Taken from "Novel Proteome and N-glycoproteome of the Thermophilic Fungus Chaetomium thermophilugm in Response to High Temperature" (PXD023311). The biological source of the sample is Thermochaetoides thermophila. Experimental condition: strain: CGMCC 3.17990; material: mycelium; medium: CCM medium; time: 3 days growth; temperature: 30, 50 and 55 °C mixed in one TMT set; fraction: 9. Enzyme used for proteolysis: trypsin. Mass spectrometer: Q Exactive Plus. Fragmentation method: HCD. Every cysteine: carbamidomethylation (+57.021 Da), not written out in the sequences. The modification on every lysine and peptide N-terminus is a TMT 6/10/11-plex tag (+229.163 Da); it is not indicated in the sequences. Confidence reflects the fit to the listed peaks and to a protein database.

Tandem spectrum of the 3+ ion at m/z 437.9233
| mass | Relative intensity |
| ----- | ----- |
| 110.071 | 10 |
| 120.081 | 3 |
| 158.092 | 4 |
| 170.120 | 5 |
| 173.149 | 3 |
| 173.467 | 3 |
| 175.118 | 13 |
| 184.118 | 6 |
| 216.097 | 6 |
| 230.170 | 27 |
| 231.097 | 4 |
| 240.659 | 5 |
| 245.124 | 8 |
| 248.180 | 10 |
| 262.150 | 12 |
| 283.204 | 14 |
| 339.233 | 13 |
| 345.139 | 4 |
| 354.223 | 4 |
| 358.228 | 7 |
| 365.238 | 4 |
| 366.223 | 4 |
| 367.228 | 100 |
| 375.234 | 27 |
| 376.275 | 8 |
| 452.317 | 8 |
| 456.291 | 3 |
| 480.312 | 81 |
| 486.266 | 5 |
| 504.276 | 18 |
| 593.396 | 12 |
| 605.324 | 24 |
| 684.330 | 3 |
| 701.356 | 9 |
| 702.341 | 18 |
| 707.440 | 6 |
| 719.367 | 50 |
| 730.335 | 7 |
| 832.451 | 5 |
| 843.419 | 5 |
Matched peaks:
y(1) 175.12
y(2) 262.15
y(3) 375.23
y(4) 504.28
y(5) 605.32
y(6) 719.37
y(7) 832.45
b(1) 367.23
b(1)^2 184.12
b(2) 480.31
b(2)^2 240.66
b(3) 593.40
b(4) 707.44
b(4)^2 354.22
y(1)-NH3 158.09
y(2)-NH3 245.12
y(4)-H2O 486.27
y(6)-H2O 701.36
y(6)-NH3 702.34
a(1) 339.23
a(2) 452.32
int(NT) 216.10
int(TE) 231.10
int(NTE) 345.14
immonium H 110.07
cleaved tag 230.17
Call: HLINTEISR (99%)
Modified residues: only the fixed ones | Chemical formula: C54[13C]4H99N16[15N]O17 | Theoretical neutral mass: 1310.7509 Da | Mass error: -2.2 ppm | Cleavages seen: 8 of 8 | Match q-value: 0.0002 | Taxon: Chaetomium thermophilum | Precursor neutral mass: 1310.748 Da | Order not fixed by the main ion series: none